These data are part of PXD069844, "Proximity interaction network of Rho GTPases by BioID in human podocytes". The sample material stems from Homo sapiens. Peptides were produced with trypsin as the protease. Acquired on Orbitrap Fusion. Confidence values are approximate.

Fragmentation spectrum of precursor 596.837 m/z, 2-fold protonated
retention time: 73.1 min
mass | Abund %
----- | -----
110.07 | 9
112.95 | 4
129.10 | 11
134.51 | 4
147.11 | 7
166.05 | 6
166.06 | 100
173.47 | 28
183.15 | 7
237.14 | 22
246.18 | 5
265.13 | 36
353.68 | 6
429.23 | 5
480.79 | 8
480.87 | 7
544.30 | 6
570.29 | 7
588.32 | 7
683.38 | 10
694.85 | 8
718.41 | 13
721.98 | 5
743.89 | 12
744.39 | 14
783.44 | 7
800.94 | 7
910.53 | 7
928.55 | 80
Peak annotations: imm. H = 110.07, y1-H2O = 129.10, y1 = 147.11, b1 = 166.06, a2 = 237.14, y2 = 246.18, b2 = 265.13, b7++ = 353.68, b5-H2O = 544.30, int. PLSGSQ = 570.29, precursor-NH3++ = 588.32, y7 = 718.41, y9-H2O = 910.53, y9 = 928.55
Peptide call: (+27.99)-HVPLSGSQIVK
Est. probability: 90%
Monoisotopic mass: 1191.6612 Da | Intensity explained: 71% | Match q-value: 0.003 | From protein: DNA-directed RNA polymerase I subunit RPA34 (POLR1G, O15446) | Residues: 60-70